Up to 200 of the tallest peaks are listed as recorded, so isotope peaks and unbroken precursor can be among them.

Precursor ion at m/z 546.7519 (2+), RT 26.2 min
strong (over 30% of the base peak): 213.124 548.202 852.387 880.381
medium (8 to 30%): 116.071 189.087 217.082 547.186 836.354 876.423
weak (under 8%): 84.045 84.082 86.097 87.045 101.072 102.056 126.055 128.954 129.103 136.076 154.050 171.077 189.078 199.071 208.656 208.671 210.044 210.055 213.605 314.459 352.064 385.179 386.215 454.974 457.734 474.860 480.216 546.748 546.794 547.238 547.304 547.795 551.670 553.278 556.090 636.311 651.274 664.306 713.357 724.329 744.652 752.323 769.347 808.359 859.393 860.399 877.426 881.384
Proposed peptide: SEYDRTQPP
Conf.: confident, 99%
Close rivals: none
Modified residues: none
Calculated mass: 1091.4884 Da
Protein match: Plakophilin-4 (PKP4, Q99569)
Location: 1060-1068
Residues whose order the peaks leave open: S1-E2, D4-R5
Peak labels: Imm-E-H2O = 84.045, Imm-Q = 101.072, Imm-E = 102.056, y1 = 116.071, Imm-Y = 136.076, a2 = 189.087, b2-H2O = 199.071, y2 = 213.124, b2 = 217.082, internal RTQ = 386.215, b8-H2O(2+) = 480.216, b5 = 651.274, y6 = 713.357, a6 = 724.329, b6 = 752.323, a7 = 852.387, y7-NH3 = 859.393, y7-NH3 iso1 = 860.399, y7 = 876.423, y7 iso1 = 877.426, b7 = 880.381, b7 iso1 = 881.384

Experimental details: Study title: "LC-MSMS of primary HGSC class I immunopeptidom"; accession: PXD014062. Sample source (organism): Homo sapiens. The samples were not digested with a protease. These spectra were measured on Q Exactive HF.